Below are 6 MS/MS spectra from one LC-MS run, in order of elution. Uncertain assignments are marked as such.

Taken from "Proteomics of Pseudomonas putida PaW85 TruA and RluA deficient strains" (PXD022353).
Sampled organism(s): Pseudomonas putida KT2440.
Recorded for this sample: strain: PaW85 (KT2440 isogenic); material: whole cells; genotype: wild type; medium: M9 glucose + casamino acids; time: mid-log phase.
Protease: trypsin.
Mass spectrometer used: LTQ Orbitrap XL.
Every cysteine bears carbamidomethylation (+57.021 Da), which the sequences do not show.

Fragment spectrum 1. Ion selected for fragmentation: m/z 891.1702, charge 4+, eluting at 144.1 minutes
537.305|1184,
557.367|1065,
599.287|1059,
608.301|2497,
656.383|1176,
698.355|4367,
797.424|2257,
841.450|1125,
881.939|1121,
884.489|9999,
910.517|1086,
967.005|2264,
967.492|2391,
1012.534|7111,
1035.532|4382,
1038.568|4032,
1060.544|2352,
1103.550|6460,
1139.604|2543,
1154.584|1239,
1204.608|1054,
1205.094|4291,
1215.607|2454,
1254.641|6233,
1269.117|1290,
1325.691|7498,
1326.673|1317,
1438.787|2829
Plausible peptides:
* ESTYSSGGAGGAGATTSDASVTRDPEIGDINVGVAYK picked at isotope +1 (prob. 40%)
Peak assignments: 537.305 y_5, 1035.532 y_10, 967.005 y_18²⁺, 1103.550 y_21²⁺, 1204.608 y_23²⁺

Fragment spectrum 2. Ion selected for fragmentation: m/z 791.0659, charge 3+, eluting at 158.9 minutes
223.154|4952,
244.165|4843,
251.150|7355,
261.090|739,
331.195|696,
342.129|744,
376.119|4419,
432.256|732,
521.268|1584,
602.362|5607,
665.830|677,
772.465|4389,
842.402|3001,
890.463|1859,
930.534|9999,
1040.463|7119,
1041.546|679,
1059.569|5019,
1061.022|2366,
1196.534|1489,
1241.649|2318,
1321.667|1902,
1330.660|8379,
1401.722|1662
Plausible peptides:
* HLN(deam)EFTVKAPEDVTLMDVSPK (prob. 85%)
Chemical formula: C105H167N25O35S; Precursor error: -0.8 ppm; Intensity explained: 44%; Organism: Pseudomonas putida
Peak assignments: 244.165 y_2, 331.195 y_3, 890.463 y_8, 1330.660 y_12, 665.830 y_12²⁺, 1061.022 y_19²⁺, 251.150 b_2, 842.402 b_7, 521.268 b_9²⁺, 223.154 a_2, 342.129 internal-PED

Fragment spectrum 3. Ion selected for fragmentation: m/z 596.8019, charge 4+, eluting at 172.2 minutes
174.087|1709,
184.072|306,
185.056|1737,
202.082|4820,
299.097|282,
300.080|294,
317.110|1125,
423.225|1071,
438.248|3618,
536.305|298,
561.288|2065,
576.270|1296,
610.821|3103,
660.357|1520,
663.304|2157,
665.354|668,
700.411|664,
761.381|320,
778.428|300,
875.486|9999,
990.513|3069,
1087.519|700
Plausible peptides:
* KHREAGDDLVVVLSAMSGETNR (prob. 30%)
* HHGKRTASGEAFNQHGLTAAHR picked at isotope +1 (prob. 10%)
Peak assignments (top candidate): 576.270 y_5, 663.304 y_6, 561.288 b_10²⁺, 610.821 b_11²⁺, 660.357 b_12²⁺

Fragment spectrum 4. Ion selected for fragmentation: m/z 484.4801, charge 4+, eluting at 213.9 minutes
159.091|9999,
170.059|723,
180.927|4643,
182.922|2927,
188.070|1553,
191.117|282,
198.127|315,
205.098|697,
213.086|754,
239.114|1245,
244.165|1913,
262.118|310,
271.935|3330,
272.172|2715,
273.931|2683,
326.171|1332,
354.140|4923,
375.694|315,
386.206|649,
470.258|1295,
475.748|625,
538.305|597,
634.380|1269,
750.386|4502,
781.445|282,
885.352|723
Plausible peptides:
* THDMNTANWIPDLFMK picked at isotope +1 (prob. 90%)
Chemical formula: C86H128N22O25S2; Intensity explained: 48%; Organism: Pseudomonas putida
Peak assignments: 538.305 y_4, 750.386 y_6, 375.694 y_6²⁺, 239.114 b_2, 354.140 b_3, 885.352 b_8, 213.086 internal-PD, 326.171 internal-IPD, 159.091 immonium W

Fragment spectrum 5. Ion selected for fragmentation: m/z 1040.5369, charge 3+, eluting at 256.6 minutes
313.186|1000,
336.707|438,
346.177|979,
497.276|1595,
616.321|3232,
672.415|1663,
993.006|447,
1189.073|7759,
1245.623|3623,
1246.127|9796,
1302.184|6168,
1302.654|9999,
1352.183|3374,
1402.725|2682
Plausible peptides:
* GGVTTVLITEYHMFDEVIEPVDLRIDR picked at isotope +2 (prob. 35%)
* GGVTTVLITEYHMFEDVIEPVDLRIDR picked at isotope +2 (prob. 15%)
* GGVTTVLITEYHMFDEVIDPIDLRIDR picked at isotope +2 (prob. 5%)
Peak assignments (top candidate): 672.415 y_5, 336.707 y_5²⁺, 1189.073 y_19²⁺, 1245.623 y_20²⁺, 1302.184 y_21²⁺, 1402.725 b_13, 497.276 b_6-H2O, 1246.127 y_20²⁺ iso1

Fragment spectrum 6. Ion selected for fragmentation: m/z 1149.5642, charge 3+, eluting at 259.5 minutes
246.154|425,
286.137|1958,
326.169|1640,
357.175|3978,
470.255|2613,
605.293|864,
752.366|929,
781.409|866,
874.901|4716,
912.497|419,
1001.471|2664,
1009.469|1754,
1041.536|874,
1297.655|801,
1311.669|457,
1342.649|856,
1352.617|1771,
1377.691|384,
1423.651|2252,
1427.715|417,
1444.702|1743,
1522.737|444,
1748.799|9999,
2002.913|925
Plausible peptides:
* DVAAIISELEQQFPGVPEVADDIEQFMEVAR picked at isotope +1 (prob. 90%)
Chemical formula: C152H237N37O52S; Intensity explained: 94%; Organism: Pseudomonas putida
Peak assignments: 246.154 y_2, 605.293 y_5, 752.366 y_6, 1009.469 y_8, 1352.617 y_11, 1423.651 y_12, 1522.737 y_13, 1748.799 y_15, 874.901 y_15²⁺, 1001.471 y_18²⁺, 286.137 b_3, 357.175 b_4, 470.255 b_5, 912.497 b_9, 1041.536 b_10, 1297.655 b_12, 1444.702 b_13, 781.409 b_8-H2O, 1427.715 b_13-NH3, 326.169 internal-VPE